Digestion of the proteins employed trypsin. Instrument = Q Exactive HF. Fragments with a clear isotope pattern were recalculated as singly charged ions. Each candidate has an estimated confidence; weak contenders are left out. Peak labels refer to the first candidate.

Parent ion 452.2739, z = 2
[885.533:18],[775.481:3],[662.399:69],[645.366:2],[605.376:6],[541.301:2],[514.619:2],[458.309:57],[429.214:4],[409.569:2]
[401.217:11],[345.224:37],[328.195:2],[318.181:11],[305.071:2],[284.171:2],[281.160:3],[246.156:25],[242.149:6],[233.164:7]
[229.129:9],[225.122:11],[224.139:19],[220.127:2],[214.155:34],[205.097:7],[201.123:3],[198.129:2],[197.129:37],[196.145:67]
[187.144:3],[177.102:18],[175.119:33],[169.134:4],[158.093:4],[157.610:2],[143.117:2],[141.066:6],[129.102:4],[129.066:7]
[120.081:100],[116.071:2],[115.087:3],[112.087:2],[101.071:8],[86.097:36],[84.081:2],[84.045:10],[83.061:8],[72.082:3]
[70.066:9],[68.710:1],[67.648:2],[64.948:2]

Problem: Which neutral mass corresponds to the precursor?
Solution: The value is 902.533 Da, the product of (m/z − 1.00728) and 2.

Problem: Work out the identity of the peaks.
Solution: 175.119 = y1, 246.156 = y2, 345.224 = y3, 458.309 = y4, 605.376 = y5, 662.399 = y6, 775.481 = y7, 242.149 = b2, 158.093 = y1-NH3, 229.129 = y2-NH3, 328.195 = y3-NH3, 645.366 = y6-NH3, 224.139 = b2-H2O, 225.122 = b2-NH3, 281.160 = b3-H2O, 429.214 = b4-NH3, 101.071 = a1, 214.155 = a2, 177.102 = int GF-CO, 205.097 = int GF, 318.181 = int LGF, 72.082 = V immonium, 84.045 = Q-NH3 immonium, 86.097 = L/I immonium, 112.087 = R-NH3 immonium, 120.081 = F immonium

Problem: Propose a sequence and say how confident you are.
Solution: QLGFLVAR
Assignment confidence: confident, 99%

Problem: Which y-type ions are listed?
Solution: y1, y2, y3, y4, y5, y6 and y7.

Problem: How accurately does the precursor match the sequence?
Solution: Using the theoretical m/z of 452.2742, one obtains an error of -0.6 ppm.

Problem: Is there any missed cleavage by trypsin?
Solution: None were missed.